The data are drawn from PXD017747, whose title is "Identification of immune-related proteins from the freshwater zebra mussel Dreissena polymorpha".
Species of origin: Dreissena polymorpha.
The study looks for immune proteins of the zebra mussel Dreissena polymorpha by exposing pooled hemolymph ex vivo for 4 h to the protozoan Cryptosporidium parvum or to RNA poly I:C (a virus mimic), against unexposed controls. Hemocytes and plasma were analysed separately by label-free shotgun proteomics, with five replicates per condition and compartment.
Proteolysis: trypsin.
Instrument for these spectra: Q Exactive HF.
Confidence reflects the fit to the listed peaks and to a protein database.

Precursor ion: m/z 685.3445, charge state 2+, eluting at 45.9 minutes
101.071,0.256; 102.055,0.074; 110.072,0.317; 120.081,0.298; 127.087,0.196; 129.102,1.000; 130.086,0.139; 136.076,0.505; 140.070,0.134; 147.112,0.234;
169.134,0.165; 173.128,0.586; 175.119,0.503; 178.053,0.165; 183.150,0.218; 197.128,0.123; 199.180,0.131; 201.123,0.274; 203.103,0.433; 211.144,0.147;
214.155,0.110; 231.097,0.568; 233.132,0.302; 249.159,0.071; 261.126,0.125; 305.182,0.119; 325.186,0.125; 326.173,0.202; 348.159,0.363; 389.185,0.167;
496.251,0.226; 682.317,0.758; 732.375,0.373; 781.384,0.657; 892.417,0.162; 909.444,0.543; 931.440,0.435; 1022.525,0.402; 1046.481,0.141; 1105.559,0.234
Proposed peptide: TVM[Oxidation]LQVGESAYR, 0.99
Elemental formula: C58H96N16O20S
Monoisotopic mass: 1368.6708 Da
Precursor error: +2.7 ppm
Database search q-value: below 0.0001
From protein: EF-hand domain-containing protein (DPMN_031890, A0A9D4RIF1)
Protein's organism: Dreissena polymorpha
Measured neutral mass: 1368.674 Da
Assignments: imm. Q 101.071, imm. E 102.055, imm. Y 136.076, a2 173.128, y1 175.119, b2 201.123, internal M[Oxidation]L-CO 233.132, internal M[Oxidation]L 261.126, b3 348.159, internal M[Oxidation]LQ 389.185, y4 496.251, y6 682.317, y7 781.384, y8-NH3 892.417, y8 909.444, y9 1022.525, y10-CH4SO 1105.559